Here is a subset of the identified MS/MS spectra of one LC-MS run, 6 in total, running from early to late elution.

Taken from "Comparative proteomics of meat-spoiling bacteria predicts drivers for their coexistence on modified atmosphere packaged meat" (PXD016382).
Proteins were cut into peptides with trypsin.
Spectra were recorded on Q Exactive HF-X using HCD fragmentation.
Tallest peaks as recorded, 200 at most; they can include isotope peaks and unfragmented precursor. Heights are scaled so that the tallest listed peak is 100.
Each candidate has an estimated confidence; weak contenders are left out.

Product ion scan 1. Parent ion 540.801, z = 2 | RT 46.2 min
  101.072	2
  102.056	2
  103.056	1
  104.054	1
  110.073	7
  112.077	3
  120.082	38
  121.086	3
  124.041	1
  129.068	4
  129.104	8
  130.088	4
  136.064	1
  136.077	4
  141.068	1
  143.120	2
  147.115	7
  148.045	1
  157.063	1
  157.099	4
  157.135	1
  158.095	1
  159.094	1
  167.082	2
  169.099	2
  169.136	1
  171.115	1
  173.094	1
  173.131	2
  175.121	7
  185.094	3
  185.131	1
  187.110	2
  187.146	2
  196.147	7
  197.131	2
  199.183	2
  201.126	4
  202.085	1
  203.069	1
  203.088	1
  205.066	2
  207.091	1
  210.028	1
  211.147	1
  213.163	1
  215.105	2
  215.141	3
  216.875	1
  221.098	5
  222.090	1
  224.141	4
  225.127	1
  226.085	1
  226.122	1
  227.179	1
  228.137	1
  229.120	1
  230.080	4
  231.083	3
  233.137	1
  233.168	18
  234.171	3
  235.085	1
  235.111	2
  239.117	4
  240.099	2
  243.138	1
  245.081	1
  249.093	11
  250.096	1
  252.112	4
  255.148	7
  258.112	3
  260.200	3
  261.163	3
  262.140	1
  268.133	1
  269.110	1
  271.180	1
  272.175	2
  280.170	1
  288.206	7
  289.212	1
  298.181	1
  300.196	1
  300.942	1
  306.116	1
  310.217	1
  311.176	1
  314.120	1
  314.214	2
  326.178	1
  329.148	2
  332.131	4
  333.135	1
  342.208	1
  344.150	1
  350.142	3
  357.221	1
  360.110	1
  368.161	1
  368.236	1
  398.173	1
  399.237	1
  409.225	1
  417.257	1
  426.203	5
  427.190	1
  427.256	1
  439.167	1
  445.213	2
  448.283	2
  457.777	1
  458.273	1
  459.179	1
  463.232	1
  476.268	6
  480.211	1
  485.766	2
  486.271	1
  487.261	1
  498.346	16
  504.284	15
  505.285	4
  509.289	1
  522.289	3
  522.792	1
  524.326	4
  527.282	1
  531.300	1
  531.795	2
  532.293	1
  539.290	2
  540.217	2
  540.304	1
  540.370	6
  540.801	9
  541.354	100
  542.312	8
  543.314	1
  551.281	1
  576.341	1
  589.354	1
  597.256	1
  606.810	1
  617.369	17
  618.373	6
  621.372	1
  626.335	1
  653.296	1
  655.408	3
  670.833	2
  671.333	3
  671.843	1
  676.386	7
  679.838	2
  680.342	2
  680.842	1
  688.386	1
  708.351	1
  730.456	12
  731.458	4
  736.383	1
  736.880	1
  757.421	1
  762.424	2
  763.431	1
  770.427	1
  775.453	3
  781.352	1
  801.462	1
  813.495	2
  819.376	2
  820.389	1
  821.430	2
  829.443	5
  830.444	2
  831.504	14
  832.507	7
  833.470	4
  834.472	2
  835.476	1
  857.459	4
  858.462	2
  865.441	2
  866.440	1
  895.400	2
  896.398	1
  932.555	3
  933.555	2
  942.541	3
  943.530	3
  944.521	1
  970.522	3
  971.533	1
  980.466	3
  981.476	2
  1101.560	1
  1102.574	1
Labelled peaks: 102.056: E immonium; 104.054: M immonium; 158.095: y1-NH3; 175.121: y1; 185.094: b2-CH4SO; 221.098: a2; 249.093: b2; 250.096: b2 isotope; 271.180: y2-NH3; 288.206: y2; 289.212: y2 isotope; 314.214: int LIS; 332.131: b3-H2O; 333.135: b3-H2O isotope; 350.142: b3; 357.221: y6-NH3++; 399.237: y3-H2O; 445.213: b4-H2O; 457.777: y8-H2O++; 463.232: b4; 486.271: y4-H2O; 487.261: y4-NH3; 504.284: y4; 505.285: y4 isotope; 617.369: y5; 618.373: y5 isotope; 730.456: y6; 731.458: y6 isotope; 813.495: y7-H2O; 831.504: y7; 832.507: y7 isotope; 932.555: y8; 933.555: y8 isotope
Top hit: M[Oxidation]TTLISELR as its M+1 isotope, 0.99
Calculated mass: 1078.5692 Da
Intensity explained: 22%
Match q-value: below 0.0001
Source protein: Tyrosine-protein kinase CpsD (KIJ12_08760, A0A9Q3SZW0)

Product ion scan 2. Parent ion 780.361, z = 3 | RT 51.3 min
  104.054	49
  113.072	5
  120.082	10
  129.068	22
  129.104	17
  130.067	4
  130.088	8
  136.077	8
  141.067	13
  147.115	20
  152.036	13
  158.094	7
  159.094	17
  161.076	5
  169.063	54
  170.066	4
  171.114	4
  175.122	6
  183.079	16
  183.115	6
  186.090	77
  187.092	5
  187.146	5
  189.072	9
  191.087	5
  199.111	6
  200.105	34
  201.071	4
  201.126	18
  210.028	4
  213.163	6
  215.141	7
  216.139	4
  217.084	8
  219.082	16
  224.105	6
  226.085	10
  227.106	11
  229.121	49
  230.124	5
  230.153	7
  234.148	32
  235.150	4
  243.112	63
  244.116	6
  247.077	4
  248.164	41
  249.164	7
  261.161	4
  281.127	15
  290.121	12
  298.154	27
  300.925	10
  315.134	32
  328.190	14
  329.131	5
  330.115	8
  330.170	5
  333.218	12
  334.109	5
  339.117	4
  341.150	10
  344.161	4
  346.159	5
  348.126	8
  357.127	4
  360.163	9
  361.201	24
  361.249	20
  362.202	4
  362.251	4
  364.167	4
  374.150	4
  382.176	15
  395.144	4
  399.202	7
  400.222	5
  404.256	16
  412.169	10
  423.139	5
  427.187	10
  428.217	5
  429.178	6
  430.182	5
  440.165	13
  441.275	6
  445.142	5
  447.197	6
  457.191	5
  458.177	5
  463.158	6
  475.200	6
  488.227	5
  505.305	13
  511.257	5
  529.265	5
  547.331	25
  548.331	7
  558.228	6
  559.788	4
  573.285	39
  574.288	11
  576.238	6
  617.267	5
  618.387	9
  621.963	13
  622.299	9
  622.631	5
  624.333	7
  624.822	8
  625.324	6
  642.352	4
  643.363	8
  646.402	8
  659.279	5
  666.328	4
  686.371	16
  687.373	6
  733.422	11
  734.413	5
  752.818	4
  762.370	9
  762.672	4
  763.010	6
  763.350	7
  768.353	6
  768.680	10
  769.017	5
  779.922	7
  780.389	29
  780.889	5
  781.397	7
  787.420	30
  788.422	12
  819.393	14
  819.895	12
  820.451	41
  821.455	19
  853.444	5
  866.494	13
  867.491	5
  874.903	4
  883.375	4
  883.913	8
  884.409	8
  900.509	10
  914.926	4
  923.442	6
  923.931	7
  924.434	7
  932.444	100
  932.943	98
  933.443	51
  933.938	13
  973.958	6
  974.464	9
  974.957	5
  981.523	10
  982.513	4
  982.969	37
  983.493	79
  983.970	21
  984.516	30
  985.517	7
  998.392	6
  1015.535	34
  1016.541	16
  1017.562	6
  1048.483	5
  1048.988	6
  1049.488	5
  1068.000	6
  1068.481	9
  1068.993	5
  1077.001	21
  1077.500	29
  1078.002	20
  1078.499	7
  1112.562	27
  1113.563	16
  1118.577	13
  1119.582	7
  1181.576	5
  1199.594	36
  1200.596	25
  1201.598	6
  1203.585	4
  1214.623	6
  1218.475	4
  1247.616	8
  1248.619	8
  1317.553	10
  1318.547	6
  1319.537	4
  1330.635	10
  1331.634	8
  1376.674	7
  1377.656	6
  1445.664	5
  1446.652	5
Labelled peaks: 104.054: M immonium; 120.082: F immonium; 129.104: y1-H2O; 130.088: y1-NH3; 136.077: Y immonium; 147.115: y1; 158.094: a2; 159.094: W immonium; 169.063: b2-NH3; 170.066: b2-NH3 isotope; 186.090: b2; 187.092: b2 isotope; 226.085: b3-NH3; 230.153: y2-H2O; 243.112: b3; 244.116: b3 isotope; 248.164: y2; 249.164: y2 isotope; 290.121: int GMT; 341.150: int PEN; 346.159: a4; 357.127: b4-NH3; 361.249: y3; 362.251: y3 isotope; 374.150: b4; 457.191: b5-H2O; 458.177: b5-NH3; 475.200: b5; 547.331: y4; 548.331: y4 isotope; 559.788: y9++; 617.267: int PENFE; 646.402: y5; 762.370: y12++; 819.393: y13++; 819.895: y13++ isotope; 866.494: y7; 867.491: y7 isotope; 874.903: y14-H2O++; 883.913: y14++; 884.409: y14++ isotope; 923.442: y15-H2O++; 923.931: y15-NH3++; 924.434: y15-NH3++ isotope; 932.444: y15++; 932.943: y15++ isotope; 933.443: y15++ 2nd isotope; 933.938: y15++ 3rd isotope; 973.958: y16-H2O++; 974.464: y16-NH3++; 974.957: y16-NH3++ isotope; 981.523: y8; 982.969: y16++; 1048.483: y17++; 1048.988: y17++ isotope; 1049.488: y17++ 2nd isotope; 1068.000: y18-H2O++; 1068.481: y18-NH3++; 1077.001: y18++; 1077.500: y18++ isotope; 1078.002: y18++ 2nd isotope; 1078.499: y18++ 3rd isotope; 1118.577: y9; 1119.582: y9 isotope; 1247.616: y10; 1248.619: y10 isotope; 1376.674: y11
Top hit: GQGMTPENFEEHDGYVWLTK as its M+1 isotope, 0.99
Calculated mass: 2337.0372 Da
Intensity explained: 43%
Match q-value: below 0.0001
Source protein: Glycine--tRNA ligase beta subunit (glyS, A0ABS7V3V9)

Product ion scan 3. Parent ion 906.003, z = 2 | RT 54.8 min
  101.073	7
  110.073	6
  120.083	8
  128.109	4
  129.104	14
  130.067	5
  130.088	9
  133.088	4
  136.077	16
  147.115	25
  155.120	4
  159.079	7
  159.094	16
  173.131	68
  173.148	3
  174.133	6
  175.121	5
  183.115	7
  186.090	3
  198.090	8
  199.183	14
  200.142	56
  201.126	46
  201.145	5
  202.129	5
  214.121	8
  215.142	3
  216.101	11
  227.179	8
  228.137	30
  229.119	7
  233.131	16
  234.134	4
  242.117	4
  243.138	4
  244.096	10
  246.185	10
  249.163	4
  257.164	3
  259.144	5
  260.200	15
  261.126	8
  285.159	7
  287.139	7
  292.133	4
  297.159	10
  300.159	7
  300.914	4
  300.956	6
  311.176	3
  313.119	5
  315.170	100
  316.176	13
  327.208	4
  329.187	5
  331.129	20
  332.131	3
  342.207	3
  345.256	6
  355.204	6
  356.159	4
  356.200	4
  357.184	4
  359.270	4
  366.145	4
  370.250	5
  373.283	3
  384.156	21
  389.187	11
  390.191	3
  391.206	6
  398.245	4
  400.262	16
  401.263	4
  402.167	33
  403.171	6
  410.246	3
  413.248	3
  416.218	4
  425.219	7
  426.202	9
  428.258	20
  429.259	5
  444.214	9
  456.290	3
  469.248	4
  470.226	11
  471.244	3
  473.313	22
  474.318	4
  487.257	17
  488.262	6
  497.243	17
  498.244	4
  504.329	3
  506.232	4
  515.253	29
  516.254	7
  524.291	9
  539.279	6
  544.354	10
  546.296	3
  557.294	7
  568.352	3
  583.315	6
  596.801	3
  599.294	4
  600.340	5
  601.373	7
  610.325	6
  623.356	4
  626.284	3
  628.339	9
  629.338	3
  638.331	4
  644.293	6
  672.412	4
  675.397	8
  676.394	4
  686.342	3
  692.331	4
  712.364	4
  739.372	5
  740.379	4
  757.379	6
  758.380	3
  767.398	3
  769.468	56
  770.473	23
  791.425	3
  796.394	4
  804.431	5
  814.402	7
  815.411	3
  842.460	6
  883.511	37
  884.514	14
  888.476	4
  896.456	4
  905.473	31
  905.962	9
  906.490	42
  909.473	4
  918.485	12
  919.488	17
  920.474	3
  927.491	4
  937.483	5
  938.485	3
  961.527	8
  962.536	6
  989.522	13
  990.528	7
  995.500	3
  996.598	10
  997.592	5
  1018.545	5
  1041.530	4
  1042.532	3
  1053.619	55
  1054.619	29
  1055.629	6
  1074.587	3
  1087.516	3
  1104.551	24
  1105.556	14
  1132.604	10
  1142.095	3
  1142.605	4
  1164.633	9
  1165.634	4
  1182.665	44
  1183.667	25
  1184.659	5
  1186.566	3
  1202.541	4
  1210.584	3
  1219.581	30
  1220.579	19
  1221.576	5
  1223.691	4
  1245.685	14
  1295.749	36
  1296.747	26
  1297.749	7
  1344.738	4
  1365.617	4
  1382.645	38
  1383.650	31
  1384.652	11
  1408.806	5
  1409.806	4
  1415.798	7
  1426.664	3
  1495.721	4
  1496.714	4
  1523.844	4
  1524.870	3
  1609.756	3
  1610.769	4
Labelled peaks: 101.073: Q immonium; 129.104: y1-H2O; 130.088: y1-NH3; 147.115: y1; 159.079: b2; 198.090: b3-H2O; 216.101: b3; 244.096: int GAD; 246.185: y2; 259.144: a4; 285.159: int GLN; 287.139: b4; 297.159: int PAQ; 300.159: int ADI; 327.208: int QVV; 331.129: int SGAD; 332.131: int SGAD isotope; 342.207: int DIL; 345.256: y3; 356.200: int QQV; 357.184: int GADI; 384.156: b5-H2O; 402.167: b5; 403.171: b5 isotope; 425.219: int PAQQ; 456.290: y4-NH3; 473.313: y4; 474.318: y4 isotope; 487.257: a6; 488.262: a6 isotope; 497.243: b6-H2O; 498.244: b6-H2O isotope; 515.253: b6; 516.254: b6 isotope; 524.291: int PAQQV; 583.315: y11-NH3++; 600.340: a7; 601.373: y5; 610.325: b7-H2O; 623.356: int PAQQVV; 628.339: b7; 629.338: b7 isotope; 672.412: y6; 739.372: b8-H2O; 740.379: b8-H2O isotope; 757.379: b8; 758.380: b8 isotope; 769.468: y7; 770.473: y7 isotope; 796.394: b9-H2O; 814.402: b9; 815.411: b9 isotope; 883.511: y8; 884.514: y8 isotope; 909.473: b10-H2O; 927.491: b10; 996.598: y9; 1041.530: b11; 1042.532: b11 isotope; 1053.619: y10; 1054.619: y10 isotope; 1055.629: y10 2nd isotope; 1182.665: y11; 1183.667: y11 isotope; 1295.749: y12; 1296.747: y12 isotope; 1297.749: y12 2nd isotope
Top hit: ASGADILEGLNPAQQVVK as its M+1 isotope, 0.99
Calculated mass: 1808.9632 Da
Intensity explained: 40%
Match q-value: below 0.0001

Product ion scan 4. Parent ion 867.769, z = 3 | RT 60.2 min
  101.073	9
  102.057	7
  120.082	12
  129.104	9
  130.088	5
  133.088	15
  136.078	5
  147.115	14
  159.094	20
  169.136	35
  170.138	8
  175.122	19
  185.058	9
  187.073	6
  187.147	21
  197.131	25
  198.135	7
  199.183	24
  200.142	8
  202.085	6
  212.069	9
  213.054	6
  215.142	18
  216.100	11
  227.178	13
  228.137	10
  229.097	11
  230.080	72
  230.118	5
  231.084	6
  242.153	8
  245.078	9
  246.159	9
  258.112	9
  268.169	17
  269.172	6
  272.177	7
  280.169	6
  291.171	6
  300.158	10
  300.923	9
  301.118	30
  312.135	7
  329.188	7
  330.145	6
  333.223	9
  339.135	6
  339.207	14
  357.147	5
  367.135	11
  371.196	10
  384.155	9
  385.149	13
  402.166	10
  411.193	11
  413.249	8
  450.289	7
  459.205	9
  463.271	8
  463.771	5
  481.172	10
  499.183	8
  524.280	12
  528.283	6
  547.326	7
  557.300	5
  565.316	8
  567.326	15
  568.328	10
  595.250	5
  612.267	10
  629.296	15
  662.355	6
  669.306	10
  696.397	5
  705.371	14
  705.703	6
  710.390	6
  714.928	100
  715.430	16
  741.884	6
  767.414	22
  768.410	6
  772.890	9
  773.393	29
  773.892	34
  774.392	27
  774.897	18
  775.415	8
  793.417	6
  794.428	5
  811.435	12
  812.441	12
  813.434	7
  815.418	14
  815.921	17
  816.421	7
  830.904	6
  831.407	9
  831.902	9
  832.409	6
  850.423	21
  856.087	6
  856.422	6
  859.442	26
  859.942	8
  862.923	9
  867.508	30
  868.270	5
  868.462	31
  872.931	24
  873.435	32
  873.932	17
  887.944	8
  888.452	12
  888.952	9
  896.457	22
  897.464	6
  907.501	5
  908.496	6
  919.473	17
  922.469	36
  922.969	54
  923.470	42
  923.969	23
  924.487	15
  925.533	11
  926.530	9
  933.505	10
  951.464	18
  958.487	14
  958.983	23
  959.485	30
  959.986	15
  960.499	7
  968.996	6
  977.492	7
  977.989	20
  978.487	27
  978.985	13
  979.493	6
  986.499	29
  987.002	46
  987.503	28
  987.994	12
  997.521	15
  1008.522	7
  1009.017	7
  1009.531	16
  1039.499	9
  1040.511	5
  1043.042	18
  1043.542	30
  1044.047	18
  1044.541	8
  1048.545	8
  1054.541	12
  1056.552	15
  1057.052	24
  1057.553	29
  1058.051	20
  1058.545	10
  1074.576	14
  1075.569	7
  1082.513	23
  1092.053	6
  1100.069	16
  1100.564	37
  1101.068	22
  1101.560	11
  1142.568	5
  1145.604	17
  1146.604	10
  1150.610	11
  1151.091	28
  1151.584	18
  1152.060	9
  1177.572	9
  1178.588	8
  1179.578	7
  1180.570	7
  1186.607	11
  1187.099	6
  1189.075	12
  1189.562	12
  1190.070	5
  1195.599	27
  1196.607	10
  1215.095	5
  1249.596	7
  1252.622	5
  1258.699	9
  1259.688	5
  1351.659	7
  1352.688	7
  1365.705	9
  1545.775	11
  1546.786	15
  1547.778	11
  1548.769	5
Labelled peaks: 101.073: Q immonium; 102.057: E immonium; 120.082: F immonium; 129.104: y1-H2O; 130.088: y1-NH3; 147.115: y1; 202.085: a2; 212.069: b2-H2O; 213.054: b2-NH3; 230.080: b2; 231.084: b2 isotope; 301.118: b3; 329.188: int TNL; 333.223: y3; 384.155: b4-H2O; 402.166: b4; 499.183: b5-NH3; 612.267: b6-NH3; 629.296: b6; 741.884: y13++; 815.418: y14++; 815.921: y14++ isotope; 816.421: y14++ 2nd isotope; 872.931: y15++; 873.435: y15++ isotope; 873.932: y15++ 2nd isotope; 922.469: y16++; 922.969: y16++ isotope; 923.470: y16++ 2nd isotope; 923.969: y16++ 3rd isotope; 933.505: y8; 977.492: y17-H2O++; 977.989: y17-NH3++; 978.487: y17-NH3++ isotope; 978.985: y17-NH3++ 2nd isotope; 979.493: y17-NH3++ 3rd isotope; 986.499: y17++; 987.002: y17++ isotope; 987.503: y17++ 2nd isotope; 1043.042: y18++; 1043.542: y18++ isotope; 1044.047: y18++ 2nd isotope; 1044.541: y18++ 3rd isotope; 1048.545: y9; 1100.069: y19++; 1100.564: y19++ isotope; 1101.068: y19++ 2nd isotope; 1101.560: y19++ 3rd isotope; 1195.599: y10; 1196.607: y10 isotope
Top hit: DNATNLQVDFSSLFDSERVESVK as its M+1 isotope, 0.95
Calculated mass: 2599.2402 Da
Intensity explained: 33%
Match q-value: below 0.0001

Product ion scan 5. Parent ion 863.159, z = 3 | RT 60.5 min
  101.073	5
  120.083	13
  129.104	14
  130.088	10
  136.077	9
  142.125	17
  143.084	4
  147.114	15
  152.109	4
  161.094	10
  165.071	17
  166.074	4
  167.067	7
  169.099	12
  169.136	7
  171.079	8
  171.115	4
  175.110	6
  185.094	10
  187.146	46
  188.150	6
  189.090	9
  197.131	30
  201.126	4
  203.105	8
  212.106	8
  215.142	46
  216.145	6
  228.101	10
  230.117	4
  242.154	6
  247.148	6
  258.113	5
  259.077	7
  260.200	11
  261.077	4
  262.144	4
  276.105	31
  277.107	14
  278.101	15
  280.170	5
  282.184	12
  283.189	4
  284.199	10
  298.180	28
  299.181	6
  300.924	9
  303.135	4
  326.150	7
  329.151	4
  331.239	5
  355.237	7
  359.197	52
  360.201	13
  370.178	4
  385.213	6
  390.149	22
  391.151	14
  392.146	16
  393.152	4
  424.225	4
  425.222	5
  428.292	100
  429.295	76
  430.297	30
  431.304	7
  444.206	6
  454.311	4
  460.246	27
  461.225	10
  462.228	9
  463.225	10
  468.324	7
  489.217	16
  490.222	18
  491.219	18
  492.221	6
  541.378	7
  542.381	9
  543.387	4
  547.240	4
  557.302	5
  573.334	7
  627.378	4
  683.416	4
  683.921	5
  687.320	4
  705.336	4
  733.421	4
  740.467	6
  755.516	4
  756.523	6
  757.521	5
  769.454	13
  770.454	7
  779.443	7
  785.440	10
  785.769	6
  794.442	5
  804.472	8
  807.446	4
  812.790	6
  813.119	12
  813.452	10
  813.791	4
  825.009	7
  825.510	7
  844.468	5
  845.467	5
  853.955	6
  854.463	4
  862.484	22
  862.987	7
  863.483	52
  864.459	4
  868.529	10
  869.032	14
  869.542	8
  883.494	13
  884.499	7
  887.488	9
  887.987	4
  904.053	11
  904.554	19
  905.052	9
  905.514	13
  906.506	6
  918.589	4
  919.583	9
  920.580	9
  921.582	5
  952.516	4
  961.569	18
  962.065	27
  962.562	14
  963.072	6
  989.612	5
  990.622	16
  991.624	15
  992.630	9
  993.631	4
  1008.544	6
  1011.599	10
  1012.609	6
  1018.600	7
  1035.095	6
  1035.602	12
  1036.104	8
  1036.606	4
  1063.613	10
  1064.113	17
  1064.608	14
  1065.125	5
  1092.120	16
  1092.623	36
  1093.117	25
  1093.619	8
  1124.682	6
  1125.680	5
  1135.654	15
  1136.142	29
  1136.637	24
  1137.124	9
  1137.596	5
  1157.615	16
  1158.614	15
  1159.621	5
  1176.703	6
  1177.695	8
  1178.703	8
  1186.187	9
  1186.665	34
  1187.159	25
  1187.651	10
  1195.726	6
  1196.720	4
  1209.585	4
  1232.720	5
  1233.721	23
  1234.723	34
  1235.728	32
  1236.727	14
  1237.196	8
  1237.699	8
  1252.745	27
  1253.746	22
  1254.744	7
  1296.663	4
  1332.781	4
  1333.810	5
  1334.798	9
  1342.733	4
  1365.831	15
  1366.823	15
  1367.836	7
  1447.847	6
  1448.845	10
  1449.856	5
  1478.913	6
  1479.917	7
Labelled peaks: 120.083: F immonium; 129.104: y1-H2O; 130.088: y1-NH3; 147.114: y1; 187.146: a2; 188.150: a2 isotope; 197.131: b2-H2O; 215.142: b2; 216.145: b2 isotope; 242.154: int IGA; 262.144: y2; 284.199: int GLI; 298.180: b3-H2O; 299.181: b3-H2O isotope; 303.135: int TSGG; 355.237: int IIGA; 359.197: y3; 360.201: y3 isotope; 385.213: b4-H2O; 460.246: b5; 573.334: y5; 683.416: y13++; 683.921: y13++ isotope; 769.454: y7; 770.454: y7 isotope; 825.009: y16++; 825.510: y16++ isotope; 862.484: precursor+++; 868.529: y17++; 869.032: y17++ isotope; 883.494: y8; 884.499: y8 isotope; 904.053: y18++; 904.554: y18++ isotope; 905.052: y18++ 2nd isotope; 961.569: y19++; 962.065: y19++ isotope; 962.562: y19++ 2nd isotope; 963.072: y19++ 3rd isotope; 1011.599: y9; 1012.609: y9 isotope; 1035.095: y20++; 1035.602: y20++ isotope; 1036.104: y20++ 2nd isotope; 1036.606: y20++ 3rd isotope; 1063.613: b22++; 1064.113: b22++ isotope; 1064.608: b22++ 2nd isotope; 1092.120: y22++; 1092.623: y22++ isotope; 1093.117: y22++ 2nd isotope; 1093.619: y22++ 3rd isotope; 1124.682: y10; 1125.680: y10 isotope; 1135.654: y23++; 1177.695: y11-H2O; 1178.703: y11-NH3; 1195.726: y11; 1196.720: y11 isotope; 1234.723: y12-H2O; 1235.728: y12-H2O isotope; 1236.727: y12-H2O 2nd isotope; 1252.745: y12; 1253.746: y12 isotope; 1254.744: y12 2nd isotope; 1365.831: y13; 1366.823: y13 isotope; 1367.836: y13 2nd isotope; 1478.913: y14; 1479.917: y14 isotope
Top hit: ITTSGGFDASGLIIGAIKNPVLTPDK as its M+2 isotope, 0.99
Calculated mass: 2584.4112 Da
Intensity explained: 42%
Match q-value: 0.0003

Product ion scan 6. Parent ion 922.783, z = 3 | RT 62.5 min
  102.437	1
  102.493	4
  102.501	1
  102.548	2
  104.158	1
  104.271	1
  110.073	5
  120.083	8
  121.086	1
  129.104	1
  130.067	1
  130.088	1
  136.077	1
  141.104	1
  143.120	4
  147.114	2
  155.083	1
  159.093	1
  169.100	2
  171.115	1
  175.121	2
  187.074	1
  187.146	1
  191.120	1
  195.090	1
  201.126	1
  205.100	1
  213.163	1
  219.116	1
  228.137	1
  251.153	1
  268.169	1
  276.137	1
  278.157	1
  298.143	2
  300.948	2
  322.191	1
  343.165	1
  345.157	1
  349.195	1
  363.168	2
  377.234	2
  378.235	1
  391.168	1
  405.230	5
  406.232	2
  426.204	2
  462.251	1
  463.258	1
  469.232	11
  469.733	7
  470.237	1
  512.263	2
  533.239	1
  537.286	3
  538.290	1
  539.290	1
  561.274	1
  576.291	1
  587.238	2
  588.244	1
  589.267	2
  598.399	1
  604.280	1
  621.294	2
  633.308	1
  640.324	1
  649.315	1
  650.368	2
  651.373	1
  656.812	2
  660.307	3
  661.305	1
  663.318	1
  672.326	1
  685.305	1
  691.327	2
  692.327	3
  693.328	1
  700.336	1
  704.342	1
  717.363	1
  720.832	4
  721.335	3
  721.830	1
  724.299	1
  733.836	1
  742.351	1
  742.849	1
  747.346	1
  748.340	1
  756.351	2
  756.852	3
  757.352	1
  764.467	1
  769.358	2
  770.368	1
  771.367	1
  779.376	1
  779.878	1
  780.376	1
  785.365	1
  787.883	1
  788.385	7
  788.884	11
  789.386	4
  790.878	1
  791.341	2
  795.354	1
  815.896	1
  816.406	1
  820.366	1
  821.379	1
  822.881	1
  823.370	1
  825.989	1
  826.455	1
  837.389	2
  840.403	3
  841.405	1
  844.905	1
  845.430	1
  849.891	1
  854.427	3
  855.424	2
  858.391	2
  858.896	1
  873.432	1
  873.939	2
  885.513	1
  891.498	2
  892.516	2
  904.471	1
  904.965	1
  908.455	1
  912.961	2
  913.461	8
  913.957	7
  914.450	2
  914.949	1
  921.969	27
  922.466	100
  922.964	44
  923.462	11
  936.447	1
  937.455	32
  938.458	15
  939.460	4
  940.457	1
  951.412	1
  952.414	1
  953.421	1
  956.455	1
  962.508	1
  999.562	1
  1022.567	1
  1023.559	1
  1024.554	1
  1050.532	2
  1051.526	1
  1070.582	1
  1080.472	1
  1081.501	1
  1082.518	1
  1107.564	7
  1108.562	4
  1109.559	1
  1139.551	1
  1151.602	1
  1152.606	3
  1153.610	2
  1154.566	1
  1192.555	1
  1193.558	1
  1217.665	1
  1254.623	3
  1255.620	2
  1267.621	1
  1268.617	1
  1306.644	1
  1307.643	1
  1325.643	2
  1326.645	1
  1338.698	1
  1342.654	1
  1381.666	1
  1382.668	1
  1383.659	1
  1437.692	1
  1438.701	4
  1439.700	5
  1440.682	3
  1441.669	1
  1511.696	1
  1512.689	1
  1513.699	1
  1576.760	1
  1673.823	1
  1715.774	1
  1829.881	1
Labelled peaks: 110.073: H immonium; 120.083: F immonium; 121.086: F immonium isotope; 129.104: y1-H2O; 130.088: y1-NH3; 136.077: Y immonium; 141.104: int PA-CO; 143.120: int GL-CO; 147.114: y1; 159.093: W immonium; 169.100: int PA; 171.115: int GL; 187.074: b2; 191.120: int AF-CO; 205.100: int GF; 213.163: int VL; 219.116: int AF; 251.153: int LH; 268.169: int GLP; 276.137: int AFG; 278.157: y2; 298.143: int PAE; 349.195: y3; 363.168: a4; 391.168: b4; 426.204: int PAEQ; 469.232: y8++; 469.733: y8++ isotope; 470.237: y8++ 2nd isotope; 512.263: y4; 561.274: b11-H2O++; 587.238: int PMGWD; 588.244: int PMGWD isotope; 589.267: int PAEQY; 604.280: b6; 640.324: y5; 660.307: int PAEQYA; 661.305: int PAEQYA isotope; 663.318: b12++; 700.336: b7-NH3; 717.363: b7; 720.832: b13++; 721.335: b13++ isotope; 721.830: b13++ 2nd isotope; 747.346: b14-H2O++; 756.351: b14++; 756.852: b14++ isotope; 757.352: b14++ 2nd isotope; 769.358: y6; 770.368: y6 isotope; 771.367: y6 2nd isotope; 821.379: b15-NH3++; 823.370: y7-NH3; 837.389: b8-NH3; 840.403: y7; 841.405: y7 isotope; 849.891: b16-NH3++; 854.427: b8; 855.424: b8 isotope; 858.391: b16++; 858.896: b16++ isotope; 937.455: y8; 938.458: y8 isotope; 939.460: y8 2nd isotope; 940.457: y8 3rd isotope; 956.455: y17++; 1050.532: y9; 1051.526: y9 isotope; 1082.518: b10; 1107.564: y10; 1108.562: y10 isotope; 1109.559: y10 2nd isotope; 1139.551: b11; 1254.623: y11; 1255.620: y11 isotope; 1307.643: y12-H2O; 1325.643: b12; 1326.645: b12 isotope; 1440.682: y13; 1511.696: b14; 1512.689: b14 isotope; 1513.699: b14 2nd isotope; 1715.774: b16
Top hit: AN[Deamidated]GFNVLHPMGWDAFGLPAEQYAMK as its M+1 isotope, 0.90
Calculated mass: 2764.2778 Da
Intensity explained: 36%